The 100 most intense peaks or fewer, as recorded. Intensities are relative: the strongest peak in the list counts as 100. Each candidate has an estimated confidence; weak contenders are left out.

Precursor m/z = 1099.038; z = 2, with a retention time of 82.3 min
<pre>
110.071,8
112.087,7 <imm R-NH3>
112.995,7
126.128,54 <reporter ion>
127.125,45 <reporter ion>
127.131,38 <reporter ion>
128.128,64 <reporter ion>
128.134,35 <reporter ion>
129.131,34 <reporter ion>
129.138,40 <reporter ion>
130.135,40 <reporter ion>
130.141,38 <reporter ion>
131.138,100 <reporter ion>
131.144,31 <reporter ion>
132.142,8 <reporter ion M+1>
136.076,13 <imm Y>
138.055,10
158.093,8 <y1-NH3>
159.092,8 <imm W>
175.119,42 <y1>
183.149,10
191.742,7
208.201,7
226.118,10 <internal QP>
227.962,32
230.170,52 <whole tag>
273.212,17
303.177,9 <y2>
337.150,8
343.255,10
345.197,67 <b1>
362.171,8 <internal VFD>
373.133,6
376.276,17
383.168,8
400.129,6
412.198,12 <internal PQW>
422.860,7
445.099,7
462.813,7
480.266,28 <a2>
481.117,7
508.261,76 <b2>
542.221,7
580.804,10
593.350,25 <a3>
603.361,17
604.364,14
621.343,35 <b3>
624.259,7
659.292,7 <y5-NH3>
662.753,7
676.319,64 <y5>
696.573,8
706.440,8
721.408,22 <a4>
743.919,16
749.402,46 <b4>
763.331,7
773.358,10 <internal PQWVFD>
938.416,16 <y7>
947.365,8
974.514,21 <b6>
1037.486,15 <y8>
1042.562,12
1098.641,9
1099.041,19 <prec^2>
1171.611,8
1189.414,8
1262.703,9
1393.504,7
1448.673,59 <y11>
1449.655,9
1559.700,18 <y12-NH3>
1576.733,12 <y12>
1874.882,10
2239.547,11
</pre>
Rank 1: [TMT6plex]-DYIQPQWVFDC[Carbamidomethyl]VNQR (secure)
Molecular formula: C96[13C]4H146N25[15N]O28S
Matched intensity: 77%
Protein: Pescadillo homolog (CG4364, Q9VL96)
Protein positions: 390-404
Organism: Drosophila melanogaster

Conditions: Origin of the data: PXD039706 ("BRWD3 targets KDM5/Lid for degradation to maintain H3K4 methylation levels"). The analysed material came from Drosophila melanogaster. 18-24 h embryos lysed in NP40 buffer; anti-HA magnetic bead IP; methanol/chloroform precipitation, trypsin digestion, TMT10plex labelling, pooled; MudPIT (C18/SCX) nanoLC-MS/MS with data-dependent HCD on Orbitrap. Experimental condition: material: embryos; time: 18-24 h after egg laying; extract: anti-HA immunoprecipitation; mixed conditions: BRWD3-HA IP and Oregon-R control IP, 3 replicates each. The proteins underwent trypsin digestion. Peptides were fragmented with HCD and the spectra were recorded on Orbitrap Fusion.